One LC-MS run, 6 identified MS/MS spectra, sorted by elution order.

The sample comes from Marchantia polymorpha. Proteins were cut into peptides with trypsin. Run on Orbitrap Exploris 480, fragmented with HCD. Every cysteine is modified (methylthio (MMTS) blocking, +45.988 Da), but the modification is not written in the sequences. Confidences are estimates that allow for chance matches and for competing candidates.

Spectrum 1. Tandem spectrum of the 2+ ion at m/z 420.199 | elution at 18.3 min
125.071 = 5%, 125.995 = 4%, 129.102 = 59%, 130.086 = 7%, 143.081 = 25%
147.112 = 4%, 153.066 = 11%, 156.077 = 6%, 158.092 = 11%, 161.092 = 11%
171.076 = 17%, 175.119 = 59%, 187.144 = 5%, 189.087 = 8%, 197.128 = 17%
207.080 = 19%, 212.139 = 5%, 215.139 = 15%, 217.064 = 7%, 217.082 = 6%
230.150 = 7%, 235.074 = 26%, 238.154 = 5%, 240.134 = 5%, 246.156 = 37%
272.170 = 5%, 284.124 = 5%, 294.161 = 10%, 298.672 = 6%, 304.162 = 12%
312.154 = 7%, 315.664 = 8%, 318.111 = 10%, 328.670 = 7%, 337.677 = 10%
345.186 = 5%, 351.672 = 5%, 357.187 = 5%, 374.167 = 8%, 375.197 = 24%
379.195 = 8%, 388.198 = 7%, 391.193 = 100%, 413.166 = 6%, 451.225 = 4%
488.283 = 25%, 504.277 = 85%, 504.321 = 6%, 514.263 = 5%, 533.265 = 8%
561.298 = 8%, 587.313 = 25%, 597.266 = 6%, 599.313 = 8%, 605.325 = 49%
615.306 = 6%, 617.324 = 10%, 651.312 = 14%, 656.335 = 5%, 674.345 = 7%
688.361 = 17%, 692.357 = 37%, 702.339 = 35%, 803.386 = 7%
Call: M(+15.99)STLSER (almost certain, 99%)
Explained peaks:
- 391.193: y3
- 504.277: y4
- 175.119: y1
- 605.325: y5
- 692.357: y6
- 235.074: b2
- 587.313: y5-H2O
- 207.080: a2
- 171.076: b2-CH4SO
- 197.128: int. TL-H2O
- 215.139: int. TL
- 304.162: y2
- 158.092: y1-NH3
- 161.092: int. ST-CO
- 337.677: y6-H2O++
- 318.111: b3-H2O
- 294.161: y5-H2O++
- 189.087: int. ST
- 374.167: y3-NH3
- 388.198: prec-CH4SO++
- 217.064: b2-H2O
- 674.345: y6-H2O
- 217.082: int. SE
- 187.144: int. TL-CO
Likely also present: KTKPDAELEAR (3+), giving b2 230.150, y2 246.156, y3 375.197, y4 488.283, y5 617.324, y6 688.361, y7 803.386

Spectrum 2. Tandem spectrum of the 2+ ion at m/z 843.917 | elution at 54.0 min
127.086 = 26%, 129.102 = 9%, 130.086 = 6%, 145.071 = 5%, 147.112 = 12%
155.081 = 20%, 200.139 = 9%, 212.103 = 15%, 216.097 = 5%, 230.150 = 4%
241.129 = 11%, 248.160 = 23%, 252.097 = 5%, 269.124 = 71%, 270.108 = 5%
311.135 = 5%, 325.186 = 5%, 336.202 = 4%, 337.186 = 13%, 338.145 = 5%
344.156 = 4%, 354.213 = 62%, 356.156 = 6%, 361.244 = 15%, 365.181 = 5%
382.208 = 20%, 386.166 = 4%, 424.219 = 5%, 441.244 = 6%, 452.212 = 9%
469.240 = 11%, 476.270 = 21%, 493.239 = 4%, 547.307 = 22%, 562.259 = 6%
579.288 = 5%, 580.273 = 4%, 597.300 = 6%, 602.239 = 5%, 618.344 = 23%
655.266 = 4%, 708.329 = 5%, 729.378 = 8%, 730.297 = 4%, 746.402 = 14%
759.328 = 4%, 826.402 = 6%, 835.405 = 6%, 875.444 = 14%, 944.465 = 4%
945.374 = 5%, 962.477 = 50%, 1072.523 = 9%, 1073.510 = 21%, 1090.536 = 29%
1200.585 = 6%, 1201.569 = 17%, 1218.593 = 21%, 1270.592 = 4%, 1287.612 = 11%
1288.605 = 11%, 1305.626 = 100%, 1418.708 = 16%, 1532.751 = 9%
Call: GPNISQQSEQAADLTK (almost certain, 99%)
Explained peaks:
- 1305.626: y12
- 269.124: b3
- 354.213: a4
- 962.477: y9
- 1090.536: y10
- 127.086: a2
- 618.344: y6
- 248.160: y2
- 547.307: y5
- 1073.510: y10-NH3
- 476.270: y4
- 1218.593: y11
- 155.081: b2
- 382.208: b4
- 1201.569: y11-NH3
- 1418.708: y13
- 361.244: y3
- 212.103: int. PN
- 875.444: y8
- 746.402: y7
- 147.112: y1
- 1288.605: y12-NH3
- 241.129: a3
- 469.240: b5
- 1287.612: y12-H2O
- 1532.751: y14
- 1072.523: y10-H2O
- 452.212: b5-NH3
- 129.102: y1-H2O
- 729.378: y7-NH3
- 441.244: a5
- 597.300: b6
- 1200.585: y11-H2O
- 130.086: y1-NH3
- 835.405: prec-NH3++
- 365.181: b4-NH3
- 325.186: int. PNI
- 216.097: int. SQ
- 708.329: b7-NH3
- 579.288: b6-H2O
- 252.097: b3-NH3
- 230.150: y2-H2O
- 580.273: b6-NH3
- 344.156: int. SQQ
- 386.166: int. QAAD
- 944.465: y9-H2O

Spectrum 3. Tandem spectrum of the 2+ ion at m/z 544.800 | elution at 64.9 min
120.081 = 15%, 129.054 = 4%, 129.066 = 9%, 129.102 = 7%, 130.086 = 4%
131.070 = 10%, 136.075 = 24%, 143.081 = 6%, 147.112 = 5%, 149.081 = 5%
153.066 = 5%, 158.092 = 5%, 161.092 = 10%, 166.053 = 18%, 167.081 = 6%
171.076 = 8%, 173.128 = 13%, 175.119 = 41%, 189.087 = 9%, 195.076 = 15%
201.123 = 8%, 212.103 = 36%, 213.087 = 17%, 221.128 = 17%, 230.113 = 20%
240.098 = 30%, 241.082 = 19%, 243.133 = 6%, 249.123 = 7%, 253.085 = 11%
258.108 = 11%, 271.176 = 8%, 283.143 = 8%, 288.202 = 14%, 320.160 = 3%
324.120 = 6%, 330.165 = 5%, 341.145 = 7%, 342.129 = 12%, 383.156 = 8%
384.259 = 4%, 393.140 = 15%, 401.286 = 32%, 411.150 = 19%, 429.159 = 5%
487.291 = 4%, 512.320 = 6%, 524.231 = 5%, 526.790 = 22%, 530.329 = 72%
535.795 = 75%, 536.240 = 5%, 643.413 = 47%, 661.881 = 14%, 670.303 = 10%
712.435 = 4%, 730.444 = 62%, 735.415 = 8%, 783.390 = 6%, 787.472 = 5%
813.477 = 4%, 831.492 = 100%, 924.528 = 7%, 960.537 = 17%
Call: QETSLELIR (almost certain, 99%)
Explained peaks:
- 831.492: y7
- 535.795: prec-H2O++
- 530.329: y4
- 730.444: y6
- 643.413: y5
- 175.119: y1
- 401.286: y3
- 240.098: b2-H2O
- 230.113: a2
- 241.082: b2-NH3
- 960.537: y8
- 288.202: y2
- 173.128: int. SL-CO
- 342.129: b3-NH3
- 258.108: b2
- 670.303: b6-H2O
- 161.092: int. TS-CO
- 189.087: int. TS
- 171.076: int. TS-H2O
- 201.123: int. SL
- 271.176: y2-NH3
- 341.145: b3-H2O
- 783.390: b7-H2O
- 243.133: int. LE
- 512.320: y4-H2O
- 330.165: int. SLE
- 158.092: y1-NH3
- 429.159: b4-NH3
- 813.477: y7-H2O
- 384.259: y3-NH3
- 712.435: y6-H2O

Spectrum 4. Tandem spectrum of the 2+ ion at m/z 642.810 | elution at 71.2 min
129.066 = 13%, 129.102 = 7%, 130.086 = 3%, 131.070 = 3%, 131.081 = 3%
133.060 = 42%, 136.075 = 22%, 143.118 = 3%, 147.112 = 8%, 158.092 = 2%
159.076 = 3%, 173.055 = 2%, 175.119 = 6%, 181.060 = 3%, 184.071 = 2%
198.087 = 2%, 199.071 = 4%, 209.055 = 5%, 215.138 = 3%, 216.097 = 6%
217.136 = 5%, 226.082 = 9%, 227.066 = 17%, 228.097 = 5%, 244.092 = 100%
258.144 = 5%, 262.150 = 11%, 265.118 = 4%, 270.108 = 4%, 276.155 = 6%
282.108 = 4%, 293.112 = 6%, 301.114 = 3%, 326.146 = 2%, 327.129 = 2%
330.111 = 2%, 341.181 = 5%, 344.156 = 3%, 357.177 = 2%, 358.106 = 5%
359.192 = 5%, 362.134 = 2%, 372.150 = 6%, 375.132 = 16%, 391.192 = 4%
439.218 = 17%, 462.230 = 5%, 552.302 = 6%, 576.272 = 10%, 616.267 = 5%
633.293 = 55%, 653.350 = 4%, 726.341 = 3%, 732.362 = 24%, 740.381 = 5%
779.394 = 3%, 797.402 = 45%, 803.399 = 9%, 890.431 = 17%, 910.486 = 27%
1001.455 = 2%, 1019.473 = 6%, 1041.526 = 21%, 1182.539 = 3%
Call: DQMLGSTLYEK (almost certain, 99%)
Explained peaks:
- 244.092: b2
- 797.402: y7
- 910.486: y8
- 136.075: imm(Y)
- 1041.526: y9
- 439.218: y3
- 227.066: b2-NH3
- 375.132: b3
- 226.082: b2-H2O
- 147.112: y1
- 129.102: y1-H2O
- 216.097: a2
- 276.155: y2
- 552.302: y4
- 293.112: int. YE
- 359.192: int. LGST
- 740.381: y6
- 258.144: y2-H2O
- 358.106: b3-NH3
- 653.350: y5
- 265.118: int. YE-CO
- 130.086: y1-NH3
- 779.394: y7-H2O
- 215.138: int. TL

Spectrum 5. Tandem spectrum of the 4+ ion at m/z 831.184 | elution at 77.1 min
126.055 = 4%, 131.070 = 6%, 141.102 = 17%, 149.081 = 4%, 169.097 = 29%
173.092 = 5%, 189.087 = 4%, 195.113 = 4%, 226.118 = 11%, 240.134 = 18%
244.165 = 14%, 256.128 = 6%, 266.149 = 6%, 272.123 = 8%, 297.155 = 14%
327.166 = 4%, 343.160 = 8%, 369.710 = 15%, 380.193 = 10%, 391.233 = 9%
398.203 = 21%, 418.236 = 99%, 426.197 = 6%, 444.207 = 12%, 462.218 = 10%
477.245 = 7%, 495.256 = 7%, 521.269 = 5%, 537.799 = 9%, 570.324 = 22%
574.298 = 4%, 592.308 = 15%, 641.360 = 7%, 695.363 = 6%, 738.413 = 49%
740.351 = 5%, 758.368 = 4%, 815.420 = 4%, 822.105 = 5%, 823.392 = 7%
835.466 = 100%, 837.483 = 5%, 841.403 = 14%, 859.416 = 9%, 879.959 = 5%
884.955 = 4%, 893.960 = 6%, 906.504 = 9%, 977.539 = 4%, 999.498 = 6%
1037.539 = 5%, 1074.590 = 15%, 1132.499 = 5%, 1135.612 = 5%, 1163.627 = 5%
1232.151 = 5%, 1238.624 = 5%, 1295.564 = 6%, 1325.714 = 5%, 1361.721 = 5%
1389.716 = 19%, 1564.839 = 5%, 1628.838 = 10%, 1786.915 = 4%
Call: STTATPQATPPPVPSRPM(+15.99)VDSLPAAPPAPASAPK (highly likely, 90%)
Explained peaks:
- 835.466: y9
- 418.236: y9++
- 738.413: y8
- 169.097: int. PA
- 570.324: y6
- 398.203: int. ATPQ
- 240.134: int. PAA
- 141.102: int. PA-CO
- 592.308: int. PQATPP
- 1074.590: y12
- 369.710: y8++
- 841.403: b9-H2O
- 297.155: int. PQA
- 244.165: y2
- 444.207: b5-H2O
- 226.118: int. PQ
- 462.218: b5
- 391.233: int. PPPV
- 859.416: b9
- 537.799: y12++
- 906.504: y10
- 343.160: b4-H2O
- 272.123: b3-H2O
- 641.360: y7
- 495.256: int. PQATP
- 266.149: int. APP
- 256.128: int. PAS
- 1232.151: y25++
- 521.269: int. PPAPAS
- 740.351: b8-H2O
- 173.092: int. TA
- 195.113: int. PP
- 977.539: y11
- 758.368: b8
- 327.166: int. TPQ
- 189.087: b2

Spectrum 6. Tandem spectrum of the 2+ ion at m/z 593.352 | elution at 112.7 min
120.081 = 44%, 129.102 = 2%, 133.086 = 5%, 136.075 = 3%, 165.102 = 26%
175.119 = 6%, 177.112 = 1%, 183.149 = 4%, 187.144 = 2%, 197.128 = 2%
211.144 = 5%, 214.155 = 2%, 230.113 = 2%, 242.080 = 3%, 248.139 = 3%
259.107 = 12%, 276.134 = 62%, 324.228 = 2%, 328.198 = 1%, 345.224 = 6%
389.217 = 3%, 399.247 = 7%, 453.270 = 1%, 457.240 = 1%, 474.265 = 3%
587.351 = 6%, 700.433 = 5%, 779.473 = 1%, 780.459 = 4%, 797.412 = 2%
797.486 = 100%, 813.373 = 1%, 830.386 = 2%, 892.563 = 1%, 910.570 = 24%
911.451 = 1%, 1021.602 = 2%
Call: FQIPLIEGLR (almost certain, 99%)
Explained peaks:
- 797.486: y7
- 276.134: b2
- 120.081: imm(F)
- 910.570: y8
- 259.107: b2-NH3
- 399.247: y7++
- 345.224: y3
- 175.119: y1
- 587.351: y5
- 211.144: int. IP
- 700.433: y6
- 183.149: int. IP-CO
- 780.459: y7-NH3
- 248.139: a2
- 389.217: b3
- 474.265: y4
- 324.228: int. IPL
- 1021.602: y9-NH3
- 779.473: y7-H2O
- 453.270: int. PLIE
- 328.198: y3-NH3
- 892.563: y8-H2O
- 457.240: y4-NH3